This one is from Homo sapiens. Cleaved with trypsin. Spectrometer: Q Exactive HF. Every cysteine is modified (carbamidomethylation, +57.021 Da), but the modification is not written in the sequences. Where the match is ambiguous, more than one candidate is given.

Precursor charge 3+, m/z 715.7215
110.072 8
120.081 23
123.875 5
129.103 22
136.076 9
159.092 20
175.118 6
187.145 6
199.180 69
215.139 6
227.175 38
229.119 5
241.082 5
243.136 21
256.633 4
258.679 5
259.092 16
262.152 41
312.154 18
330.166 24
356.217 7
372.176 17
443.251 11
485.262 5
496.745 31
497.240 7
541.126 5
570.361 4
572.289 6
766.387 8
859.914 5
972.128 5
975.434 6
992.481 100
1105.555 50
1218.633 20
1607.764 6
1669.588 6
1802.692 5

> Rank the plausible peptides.
1. ILEEIDTLILPENFKDSR	0.99

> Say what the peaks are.
175.118 -> y1, 262.152 -> y2, 766.387 -> y6, 992.481 -> y8, 496.745 -> y8^2, 1105.555 -> y9, 1218.633 -> y10, 227.175 -> b2, 356.217 -> b3, 485.262 -> b4, 199.180 -> a2, 187.145 -> int TL-28, 215.139 -> int TL, 229.119 -> int ID, 241.082 -> int EE-18, 243.136 -> int LE, 259.092 -> int EE, 312.154 -> int IDT-18, 330.166 -> int IDT, 372.176 -> int LEE, 443.251 -> int IDTL, 120.081 -> immonium F